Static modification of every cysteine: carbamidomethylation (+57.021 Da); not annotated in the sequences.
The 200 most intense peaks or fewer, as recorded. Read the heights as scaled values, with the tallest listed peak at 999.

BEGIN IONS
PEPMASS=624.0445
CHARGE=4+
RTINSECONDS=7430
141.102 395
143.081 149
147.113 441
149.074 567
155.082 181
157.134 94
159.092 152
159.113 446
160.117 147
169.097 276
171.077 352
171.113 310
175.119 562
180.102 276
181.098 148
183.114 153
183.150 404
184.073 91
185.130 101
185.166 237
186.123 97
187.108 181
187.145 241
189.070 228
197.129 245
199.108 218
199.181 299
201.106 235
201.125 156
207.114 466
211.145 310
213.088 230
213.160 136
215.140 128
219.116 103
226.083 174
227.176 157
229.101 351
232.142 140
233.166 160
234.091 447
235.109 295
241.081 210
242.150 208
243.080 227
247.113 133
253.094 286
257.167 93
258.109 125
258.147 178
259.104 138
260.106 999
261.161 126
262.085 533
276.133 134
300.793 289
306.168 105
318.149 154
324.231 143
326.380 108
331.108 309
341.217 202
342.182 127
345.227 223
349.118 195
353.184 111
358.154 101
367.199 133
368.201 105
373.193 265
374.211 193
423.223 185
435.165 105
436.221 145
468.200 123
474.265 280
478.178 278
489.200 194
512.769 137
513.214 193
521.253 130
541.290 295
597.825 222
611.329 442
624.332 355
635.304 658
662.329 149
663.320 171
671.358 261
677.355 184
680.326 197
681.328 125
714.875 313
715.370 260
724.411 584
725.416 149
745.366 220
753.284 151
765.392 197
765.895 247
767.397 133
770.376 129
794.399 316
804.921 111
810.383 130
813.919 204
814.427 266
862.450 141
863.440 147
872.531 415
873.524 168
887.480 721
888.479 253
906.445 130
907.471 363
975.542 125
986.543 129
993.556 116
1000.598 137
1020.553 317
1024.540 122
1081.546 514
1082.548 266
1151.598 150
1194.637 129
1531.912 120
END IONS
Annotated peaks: y1 175.119, y3 345.227, y4 474.265, y5 611.329, y5^2+ 306.168, y6 724.411, y7 887.480, y8 1024.540, y8^2+ 512.769, y8^3+ 342.182, y9 1081.546, y9^2+ 541.290, y10 1194.637, y10^2+ 597.825, y11^2+ 671.358, y12^2+ 714.875, y13^2+ 765.392, y14^2+ 813.919, b2 262.085, b3 349.118, b6 753.284, y14-18^2+ 804.921, b3-18 331.108, b4-18 478.178, a2 234.091, int(GHY) 358.154, y6 isotope 725.416, y13^2+ isotope 765.895, y14^2+ isotope 814.427, y7 isotope 888.479, y9 isotope 1082.548
Matches:
1) CTSFQENPTSFLGHYLHEVAR (99%)
Formula: C110H161N31O34S
Monoisotopic mass: 2492.1543 Da
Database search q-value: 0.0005
Measured neutral mass: 2492.149 Da
Order not shown by the fragments: C1-T2, F4-E6, V19-A20

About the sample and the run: The biological material was derived from Rattus norvegicus. Conditions of this sample: strain: Sprague-Dawley; material: liver; treatment: disulfiram; dose: 100 mg/kg body weight; medium: standard diet; time: 12 weeks. Peptides were produced with trypsin as the protease. Run on Q Exactive, fragmented with HCD.